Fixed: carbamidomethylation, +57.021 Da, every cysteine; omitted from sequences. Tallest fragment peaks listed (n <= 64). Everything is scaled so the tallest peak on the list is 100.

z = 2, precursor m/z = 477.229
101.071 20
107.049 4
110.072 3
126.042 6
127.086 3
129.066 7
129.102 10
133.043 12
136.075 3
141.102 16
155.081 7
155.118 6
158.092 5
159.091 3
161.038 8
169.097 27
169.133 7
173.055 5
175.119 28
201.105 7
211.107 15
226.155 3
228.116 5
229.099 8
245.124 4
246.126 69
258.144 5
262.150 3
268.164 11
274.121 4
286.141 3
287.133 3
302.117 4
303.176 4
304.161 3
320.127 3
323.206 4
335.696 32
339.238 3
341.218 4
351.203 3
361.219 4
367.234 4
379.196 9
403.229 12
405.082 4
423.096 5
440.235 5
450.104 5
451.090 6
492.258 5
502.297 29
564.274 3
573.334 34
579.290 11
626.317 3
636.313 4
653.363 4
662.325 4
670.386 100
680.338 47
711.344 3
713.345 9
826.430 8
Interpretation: CITSMVSR (very high, 99%)
Modified residues: only the fixed ones | Elemental formula: C37H68N12O13S2 | Matched intensity: 29% | Backbone bonds with an ion: 6 of 7 | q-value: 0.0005 | Precursor neutral mass: 952.443 Da | Cleavage: one end was not made by the enzyme | Residues whose order the peaks leave open: C1-I2
Fragment annotation:
133.043  a1
158.092  y1-NH3
175.119  y1
245.124  y2-NH3
246.126  a2
262.150  y2
274.121  b2
302.117  int TSM-H2O
320.127  int TSM
361.219  y3
492.258  y4
579.290  y5
662.325  y6-H2O
680.338  y6

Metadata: Protease for the digest: trypsin. Fragmentation: HCD; instrument: Q Exactive HF.